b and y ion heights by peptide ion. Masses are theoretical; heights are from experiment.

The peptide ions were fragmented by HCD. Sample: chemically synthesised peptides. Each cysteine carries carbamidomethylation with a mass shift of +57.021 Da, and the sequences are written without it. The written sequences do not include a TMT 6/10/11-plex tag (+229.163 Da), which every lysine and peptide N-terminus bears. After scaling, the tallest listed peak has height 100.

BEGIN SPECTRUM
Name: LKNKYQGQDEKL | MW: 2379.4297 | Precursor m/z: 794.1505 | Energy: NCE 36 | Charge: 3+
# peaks
343.254 / 22 b1 | 350.760 / 8 b2²⁺ | 407.781 / 6 b3²⁺ | 489.360 / 42 y2 | 586.410 / 36 b4²⁺
618.402 / 87 y3 | 667.942 / 40 b5²⁺ | 700.512 / 21 b2 | 731.971 / 38 b6²⁺ | 733.429 / 22 y4
760.482 / 21 b7²⁺ | 783.948 / 7 y9²⁺ | 814.555 / 10 b3 | 824.511 / 16 b8²⁺ | 840.970 / 11 y10²⁺
882.025 / 100 b9²⁺ | 918.509 / 42 y6 | 946.546 / 23 b10²⁺ | 1019.599 / 29 y11²⁺ | 1209.631 / 16 y8
END SPECTRUM

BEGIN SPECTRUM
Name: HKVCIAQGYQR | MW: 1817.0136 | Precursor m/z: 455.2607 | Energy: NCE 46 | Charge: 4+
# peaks
175.119 / 24 y1 | 184.118 / 27 b1²⁺ | 242.167 / 3 b2³⁺ | 275.190 / 1 b3³⁺ | 303.178 / 9 y2
362.747 / 100 b2²⁺ | 366.228 / 1 b5³⁺ | 367.229 / 21 b1 | 412.281 / 44 b3²⁺ | 466.241 / 4 y3
492.297 / 28 b4²⁺ | 523.262 / 22 y4 | 548.839 / 2 b5²⁺ | 651.321 / 13 y5 | 722.358 / 8 y6
END SPECTRUM

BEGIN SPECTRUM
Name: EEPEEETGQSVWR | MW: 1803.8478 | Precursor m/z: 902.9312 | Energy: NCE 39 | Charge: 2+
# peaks
175.119 / 49 y1 | 359.213 / 100 b1 | 361.198 / 15 y2 | 460.267 / 66 y3 | 488.255 / 94 b2
547.299 / 8 y4 | 585.308 / 6 b3 | 659.307 / 1 y11²⁺ | 675.357 / 3 y5 | 714.351 / 26 b4
732.379 / 14 y6 | 833.426 / 24 y7 | 843.393 / 25 b5 | 962.469 / 16 y8 | 972.436 / 19 b6
1073.484 / 8 b7 | 1091.512 / 13 y9 | 1130.505 / 6 b8 | 1220.554 / 3 y10 | 1258.564 / 5 b9
1317.607 / 35 y11 | 1345.596 / 4 b10 | 1446.650 / 7 y12 | 1630.743 / 2 b12
END SPECTRUM

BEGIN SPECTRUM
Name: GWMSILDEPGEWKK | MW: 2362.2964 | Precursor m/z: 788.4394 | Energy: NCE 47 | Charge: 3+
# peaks
287.192 / 100 b1 | 367.270 / 2 y2²⁺ | 376.276 / 61 y1 | 460.310 / 9 y3²⁺ | 473.271 / 86 b2
524.831 / 2 y4²⁺ | 553.342 / 3 y5²⁺ | 601.869 / 14 y6²⁺ | 604.311 / 62 b3 | 691.344 / 93 b4
733.534 / 11 y2 | 804.428 / 25 b5 | 917.512 / 8 b6 | 919.613 / 6 y3 | 1032.539 / 24 b7
1105.677 / 3 y5 | 1161.581 / 5 b8 | 1202.730 / 7 y6
END SPECTRUM

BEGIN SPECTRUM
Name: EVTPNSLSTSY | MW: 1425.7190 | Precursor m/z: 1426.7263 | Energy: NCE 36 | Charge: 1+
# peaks
269.113 / 2 y2 | 359.213 / 100 b1 | 458.281 / 88 b2 | 559.329 / 87 b3 | 656.382 / 2 b4
770.425 / 24 b5 | 857.457 / 28 b6 | 868.405 / 3 y8 | 970.541 / 10 b7 | 1057.573 / 7 b8
END SPECTRUM